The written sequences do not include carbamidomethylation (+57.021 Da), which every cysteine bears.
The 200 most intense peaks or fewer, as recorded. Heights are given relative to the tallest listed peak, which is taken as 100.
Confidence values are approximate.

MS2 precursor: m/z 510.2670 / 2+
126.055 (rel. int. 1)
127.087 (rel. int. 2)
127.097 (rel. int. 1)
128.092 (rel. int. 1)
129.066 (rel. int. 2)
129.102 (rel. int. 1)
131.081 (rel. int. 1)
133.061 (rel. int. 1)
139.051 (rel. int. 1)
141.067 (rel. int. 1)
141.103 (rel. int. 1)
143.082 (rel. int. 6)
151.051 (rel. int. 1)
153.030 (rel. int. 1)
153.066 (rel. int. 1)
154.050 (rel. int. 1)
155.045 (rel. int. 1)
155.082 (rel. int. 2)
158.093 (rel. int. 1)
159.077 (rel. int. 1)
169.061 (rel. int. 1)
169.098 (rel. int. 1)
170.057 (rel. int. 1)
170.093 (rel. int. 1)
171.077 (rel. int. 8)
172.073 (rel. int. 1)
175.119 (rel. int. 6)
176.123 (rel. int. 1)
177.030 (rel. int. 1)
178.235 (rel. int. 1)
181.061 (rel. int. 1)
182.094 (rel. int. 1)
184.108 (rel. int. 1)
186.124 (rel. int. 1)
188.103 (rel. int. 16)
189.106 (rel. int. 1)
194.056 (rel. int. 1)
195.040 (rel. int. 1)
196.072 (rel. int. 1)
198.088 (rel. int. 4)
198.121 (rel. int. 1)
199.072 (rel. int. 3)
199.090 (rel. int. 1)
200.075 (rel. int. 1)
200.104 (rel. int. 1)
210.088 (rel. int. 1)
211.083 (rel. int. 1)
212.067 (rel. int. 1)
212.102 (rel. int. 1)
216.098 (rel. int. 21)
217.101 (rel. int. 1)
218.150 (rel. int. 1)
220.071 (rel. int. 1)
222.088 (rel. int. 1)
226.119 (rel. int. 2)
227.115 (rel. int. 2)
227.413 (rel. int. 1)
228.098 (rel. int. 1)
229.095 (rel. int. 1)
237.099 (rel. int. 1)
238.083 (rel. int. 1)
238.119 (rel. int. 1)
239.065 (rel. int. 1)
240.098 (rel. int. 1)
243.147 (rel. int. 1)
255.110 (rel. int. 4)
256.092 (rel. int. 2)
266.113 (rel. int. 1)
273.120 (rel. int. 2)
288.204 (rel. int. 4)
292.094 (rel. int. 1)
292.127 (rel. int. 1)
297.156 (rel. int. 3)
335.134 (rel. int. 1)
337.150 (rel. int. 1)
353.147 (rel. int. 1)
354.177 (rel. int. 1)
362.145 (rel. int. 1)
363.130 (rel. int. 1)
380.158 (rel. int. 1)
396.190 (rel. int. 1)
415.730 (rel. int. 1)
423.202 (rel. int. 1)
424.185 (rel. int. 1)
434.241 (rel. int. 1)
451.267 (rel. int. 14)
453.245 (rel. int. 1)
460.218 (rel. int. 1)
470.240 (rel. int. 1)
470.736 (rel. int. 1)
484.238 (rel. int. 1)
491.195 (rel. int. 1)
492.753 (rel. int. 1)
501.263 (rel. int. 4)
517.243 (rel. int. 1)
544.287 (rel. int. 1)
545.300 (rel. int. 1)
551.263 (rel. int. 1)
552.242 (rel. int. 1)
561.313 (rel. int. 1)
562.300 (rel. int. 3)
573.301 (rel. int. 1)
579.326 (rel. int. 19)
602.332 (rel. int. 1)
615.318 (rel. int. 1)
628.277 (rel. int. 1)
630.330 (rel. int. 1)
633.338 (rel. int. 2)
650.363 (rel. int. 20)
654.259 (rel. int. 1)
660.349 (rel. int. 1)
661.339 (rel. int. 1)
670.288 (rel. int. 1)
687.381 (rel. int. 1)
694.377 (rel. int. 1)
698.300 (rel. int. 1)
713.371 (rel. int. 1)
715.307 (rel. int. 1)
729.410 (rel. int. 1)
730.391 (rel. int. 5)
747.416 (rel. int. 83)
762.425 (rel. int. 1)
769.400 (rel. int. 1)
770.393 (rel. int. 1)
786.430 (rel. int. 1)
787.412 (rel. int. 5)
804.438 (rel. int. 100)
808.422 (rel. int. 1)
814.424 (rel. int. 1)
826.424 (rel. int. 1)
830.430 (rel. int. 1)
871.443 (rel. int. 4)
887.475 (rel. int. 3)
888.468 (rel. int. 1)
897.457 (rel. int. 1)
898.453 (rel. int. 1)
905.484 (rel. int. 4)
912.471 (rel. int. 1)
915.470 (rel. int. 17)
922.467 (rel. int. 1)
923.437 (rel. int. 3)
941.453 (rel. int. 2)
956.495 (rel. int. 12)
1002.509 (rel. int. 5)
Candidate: NTGPAQYLR
Probability: 99%
Not ruled out: none found
PTMs: none
Chemical formula: C44H70N14O14
Monoisotopic mass: 1018.5196 Da
Explained intensity: 79%
Bond coverage: 8 of 8
Species: Trichoplusia ni
Measured neutral mass: 1018.519 Da
Order not shown by the fragments: none
Fragment matches: 127.087 internal GP-CO | 128.092 internal GP-CO isotope | 131.081 internal TG-CO | 141.067 internal TG-H2O | 141.103 internal PA-CO | 155.082 internal GP | 158.093 y1-NH3 | 159.077 internal TG | 169.098 internal PA | 175.119 y1 | 176.123 y1 isotope | 188.103 a2 | 189.106 a2 isotope | 198.088 b2-H2O | 199.072 b2-NH3 | 199.090 b2-H2O isotope | 200.075 b2-NH3 isotope | 200.104 internal AQ | 216.098 b2 | 217.101 b2 isotope | 226.119 internal GPA | 255.110 b3-H2O | 256.092 b3-NH3 | 273.120 b3 | 288.204 y2 | 292.127 internal QY | 297.156 internal PAQ | 353.147 b4-NH3 | 354.177 internal GPAQ | 423.202 b5-H2O | 424.185 b5-NH3 | 434.241 y3-NH3 | 451.267 y3 | 453.245 y8²⁺ | 460.218 internal PAQY | 501.263 precursor-H2O²⁺ | 551.263 b6-H2O | 552.242 b6-NH3 | 561.313 y4-H2O | 562.300 y4-NH3 | 573.301 internal PAQYL | 579.326 y4 | 633.338 y5-NH3 | 650.363 y5 | 715.307 b7-NH3 | 730.391 y6-NH3 | 747.416 y6 | 787.412 y7-NH3 | 804.438 y7 | 887.475 y8-H2O | 905.484 y8

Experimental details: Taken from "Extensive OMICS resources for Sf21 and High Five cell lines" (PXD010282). The study covers Spodoptera frugiperda and Trichoplusia ni. The sample: strain: High Five; material: cells; extract: tryptic peptides, high pH reversed-phase prefractionated; method: MaxQuant Andromeda peak list, HCD FTMS. Digestion enzyme: trypsin. Fragment peaks have been charge-reduced to 1+ wherever their charge could be determined.